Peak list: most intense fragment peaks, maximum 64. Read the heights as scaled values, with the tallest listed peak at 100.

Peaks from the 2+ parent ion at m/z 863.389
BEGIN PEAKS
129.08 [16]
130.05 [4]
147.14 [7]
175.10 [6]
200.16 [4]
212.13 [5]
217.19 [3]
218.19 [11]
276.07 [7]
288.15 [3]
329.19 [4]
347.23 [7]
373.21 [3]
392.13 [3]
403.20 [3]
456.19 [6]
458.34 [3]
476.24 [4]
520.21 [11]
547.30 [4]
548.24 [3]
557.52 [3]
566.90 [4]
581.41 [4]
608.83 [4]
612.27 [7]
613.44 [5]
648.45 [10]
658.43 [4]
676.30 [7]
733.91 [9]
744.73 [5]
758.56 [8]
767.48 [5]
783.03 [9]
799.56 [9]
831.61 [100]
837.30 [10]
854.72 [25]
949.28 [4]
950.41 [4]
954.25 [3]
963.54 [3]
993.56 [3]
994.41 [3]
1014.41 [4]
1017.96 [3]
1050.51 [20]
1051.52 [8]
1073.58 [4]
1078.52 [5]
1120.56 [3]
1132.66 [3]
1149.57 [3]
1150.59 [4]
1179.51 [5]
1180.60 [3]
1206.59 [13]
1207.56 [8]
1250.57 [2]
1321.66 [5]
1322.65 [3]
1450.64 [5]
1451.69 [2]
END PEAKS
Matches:
* KM[Oxidation]EDGVGCLETAEEAK (99%)
Mods: oxidation on M2
Chemical formula: C69H116N18O29S2
Monoisotopic mass: 1724.7597 Da
Matched intensity: 47%
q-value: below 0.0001
Taxon: Mus musculus
Measured neutral mass: 1724.763 Da
Order taken from the database: C8-E10
Annotation: 129.08 (y1-H2O); 147.14 (y1); 200.16 (y2-H2O); 218.19 (y2); 276.07 (b2); 329.19 (y3-H2O); 347.23 (y3); 458.34 (y4-H2O); 476.24 (y4); 520.21 (b4); 547.30 (y5); 648.45 (y6); 658.43 (b6-H2O); 676.30 (b6); 799.56 (y15^2+); 854.72 (p-H2O^2+); 993.56 (y9); 1050.51 (y10); 1051.52 (y10 isotope); 1078.52 (b10); 1149.57 (y11); 1179.51 (b11); 1180.60 (b11 isotope); 1206.59 (y12); 1207.56 (y12 isotope); 1250.57 (b12); 1321.66 (y13); 1322.65 (y13 isotope); 1450.64 (y14); 1451.69 (y14 isotope)

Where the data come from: The biological material was derived from Mus musculus. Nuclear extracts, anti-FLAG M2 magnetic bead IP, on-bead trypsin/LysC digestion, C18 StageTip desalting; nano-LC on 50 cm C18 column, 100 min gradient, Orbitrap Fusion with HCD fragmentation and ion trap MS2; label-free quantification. Peptides were generated by digestion with trypsin. Mass spectrometer: Orbitrap Fusion. Fragmentation method: HCD. Fragment m/z values are accurate only to about 0.5.